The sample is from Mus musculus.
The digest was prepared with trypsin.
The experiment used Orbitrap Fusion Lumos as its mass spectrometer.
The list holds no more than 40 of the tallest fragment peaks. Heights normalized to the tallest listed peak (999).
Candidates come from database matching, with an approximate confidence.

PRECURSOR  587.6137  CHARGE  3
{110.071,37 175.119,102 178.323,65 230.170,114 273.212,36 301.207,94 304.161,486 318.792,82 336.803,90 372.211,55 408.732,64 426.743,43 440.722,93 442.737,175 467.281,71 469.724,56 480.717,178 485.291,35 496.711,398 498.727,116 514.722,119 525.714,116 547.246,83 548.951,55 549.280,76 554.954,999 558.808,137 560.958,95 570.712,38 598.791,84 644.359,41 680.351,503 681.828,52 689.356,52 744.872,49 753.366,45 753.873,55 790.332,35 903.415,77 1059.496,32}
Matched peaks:
  554.954 p-H3PO4 3+
  680.351 b10-H3PO4 2+
  304.161 y2
  558.808 b8-H3PO4 2+
  230.170 whole tag
  175.119 y1
  301.207 b1
  598.791 y9 2+
  547.246 y4
  903.415 y7
  467.281 b3-H3PO4
  681.828 y11-H3PO4 2+
  744.872 b11-H3PO4 2+
  110.071 H immonium
  273.212 a1
  790.332 y6
Peptide candidates:
  [TMT6plex]-APS[Phospho]HRLQDQDER (prob. 0.99)
Precursor mass error: -0.7 ppm | Share of listed intensity explained: 58% | Backbone bonds with an ion: 7 of 11 | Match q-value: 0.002 | Taxon: Mus musculus | Observed mass: 1759.819 Da | Residues whose order the peaks leave open: P2-S3, H4-R5, Q7-D8, Q9-D10